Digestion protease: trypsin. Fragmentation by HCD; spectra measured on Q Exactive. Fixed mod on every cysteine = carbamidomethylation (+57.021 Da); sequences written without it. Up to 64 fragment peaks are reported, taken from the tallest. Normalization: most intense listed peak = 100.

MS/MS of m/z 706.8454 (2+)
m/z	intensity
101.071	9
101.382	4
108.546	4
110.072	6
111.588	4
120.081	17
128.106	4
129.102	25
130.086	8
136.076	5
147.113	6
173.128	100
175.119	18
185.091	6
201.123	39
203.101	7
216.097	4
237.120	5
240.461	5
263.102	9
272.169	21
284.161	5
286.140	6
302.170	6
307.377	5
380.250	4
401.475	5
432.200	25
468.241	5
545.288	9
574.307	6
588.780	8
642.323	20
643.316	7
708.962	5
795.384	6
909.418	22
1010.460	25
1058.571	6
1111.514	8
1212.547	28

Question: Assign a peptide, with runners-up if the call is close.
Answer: TVTTTNSYICPR
Estimated confidence: 0.99

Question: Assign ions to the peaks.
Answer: 175.119 = y1, 272.169 = y2, 432.200 = y3, 545.288 = y4, 795.384 = y6, 909.418 = y7, 1010.460 = y8, 1111.514 = y9, 1212.547 = y10, 201.123 = b2, 302.170 = b3, 284.161 = b3-H2O, 173.128 = a2, 185.091 = int. TT-H2O, 203.101 = int. TT, 216.097 = int. TN, 136.076 = immonium Y

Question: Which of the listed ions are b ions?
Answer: b2 and b3.

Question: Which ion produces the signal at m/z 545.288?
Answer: That peak, m/z 545.288, is y4: the last 4 residues (ICPR), charge 1+.

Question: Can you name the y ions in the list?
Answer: y1, y2, y3, y4, y6, y7, y8, y9 and y10.